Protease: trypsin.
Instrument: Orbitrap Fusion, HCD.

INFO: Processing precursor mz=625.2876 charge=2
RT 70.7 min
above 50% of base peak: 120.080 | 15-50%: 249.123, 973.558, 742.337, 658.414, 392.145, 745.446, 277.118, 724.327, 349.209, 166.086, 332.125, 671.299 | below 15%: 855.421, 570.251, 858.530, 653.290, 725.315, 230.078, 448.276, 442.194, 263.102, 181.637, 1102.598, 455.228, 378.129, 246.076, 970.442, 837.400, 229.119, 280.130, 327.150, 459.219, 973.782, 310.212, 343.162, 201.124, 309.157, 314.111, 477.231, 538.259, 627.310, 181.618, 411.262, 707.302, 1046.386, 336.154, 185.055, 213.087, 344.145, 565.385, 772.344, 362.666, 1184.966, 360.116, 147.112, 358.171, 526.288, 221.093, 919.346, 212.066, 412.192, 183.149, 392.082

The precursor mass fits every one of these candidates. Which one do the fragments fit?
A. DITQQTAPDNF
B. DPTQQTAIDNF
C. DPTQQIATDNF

B, sequence DPTQQTAIDNF. Matched b and y ions by option: 5 for A, 9 for B and 7 for C.

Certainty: 99%
Ions assigned: imm. F (120.080) | y1+ (166.086) | b2+ (213.087) | y2-NH3+ (263.102) | y2+ (280.130) | int. IDN (343.162) | int. TQQ (358.171) | y3-NH3+ (378.129) | b4+ (442.194) | int. PTQQ (455.228) | int. TQQT (459.219) | b5+ (570.251) | int. PTQQTA (627.310) | b6-H2O+ (653.290) | b6+ (671.299) | b7-H2O+ (724.327) | b7-NH3+ (725.315) | b7+ (742.337) | b8+ (855.421) | b9+ (970.442)